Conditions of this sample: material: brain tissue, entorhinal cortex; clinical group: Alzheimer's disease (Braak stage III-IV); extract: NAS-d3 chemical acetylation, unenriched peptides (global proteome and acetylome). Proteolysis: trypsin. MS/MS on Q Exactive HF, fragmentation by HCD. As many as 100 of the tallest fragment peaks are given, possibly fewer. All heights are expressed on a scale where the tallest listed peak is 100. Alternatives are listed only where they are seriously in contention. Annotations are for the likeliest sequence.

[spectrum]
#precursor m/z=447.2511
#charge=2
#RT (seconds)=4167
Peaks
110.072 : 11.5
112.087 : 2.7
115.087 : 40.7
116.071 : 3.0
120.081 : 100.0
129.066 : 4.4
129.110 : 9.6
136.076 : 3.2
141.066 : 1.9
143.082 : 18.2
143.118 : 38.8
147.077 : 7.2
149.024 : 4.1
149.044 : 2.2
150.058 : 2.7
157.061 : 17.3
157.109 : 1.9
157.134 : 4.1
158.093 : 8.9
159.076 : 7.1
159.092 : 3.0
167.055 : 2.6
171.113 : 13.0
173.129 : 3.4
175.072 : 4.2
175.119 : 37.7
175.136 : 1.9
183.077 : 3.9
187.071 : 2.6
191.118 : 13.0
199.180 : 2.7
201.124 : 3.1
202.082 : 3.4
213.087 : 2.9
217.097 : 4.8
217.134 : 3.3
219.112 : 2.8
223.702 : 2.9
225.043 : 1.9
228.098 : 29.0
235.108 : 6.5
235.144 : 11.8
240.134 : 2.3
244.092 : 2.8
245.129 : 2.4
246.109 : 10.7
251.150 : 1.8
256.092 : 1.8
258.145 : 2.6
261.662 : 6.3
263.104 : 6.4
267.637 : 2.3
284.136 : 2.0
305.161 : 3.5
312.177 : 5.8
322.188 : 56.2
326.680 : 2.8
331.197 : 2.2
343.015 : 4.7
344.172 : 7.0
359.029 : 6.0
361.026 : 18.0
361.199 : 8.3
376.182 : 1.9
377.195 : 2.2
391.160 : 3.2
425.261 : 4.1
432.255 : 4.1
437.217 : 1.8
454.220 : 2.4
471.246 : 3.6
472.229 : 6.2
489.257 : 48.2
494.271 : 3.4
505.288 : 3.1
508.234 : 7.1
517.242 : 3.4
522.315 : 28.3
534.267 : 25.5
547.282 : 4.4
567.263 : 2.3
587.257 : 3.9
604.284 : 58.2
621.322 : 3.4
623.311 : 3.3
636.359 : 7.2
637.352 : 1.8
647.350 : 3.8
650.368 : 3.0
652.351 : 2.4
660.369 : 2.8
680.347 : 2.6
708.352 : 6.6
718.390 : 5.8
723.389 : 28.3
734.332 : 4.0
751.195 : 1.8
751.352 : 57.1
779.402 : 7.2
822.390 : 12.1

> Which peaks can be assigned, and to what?
110.072 [imm H], 112.087 [imm R-NH3], 143.118 [a2], 157.109 [y1-H2O], 158.093 [y1-NH3], 171.113 [b2], 175.119 [y1], 240.134 [b3-H2O], 258.145 [b3], 261.662 [y4++], 312.177 [y2], 425.261 [y3], 505.288 [y4-NH3], 522.315 [y4], 636.359 [y5], 723.389 [y6]

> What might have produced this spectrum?
#1 GISNPLHR, 99%

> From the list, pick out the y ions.
y1, y2, y3, y4, y5 and y6.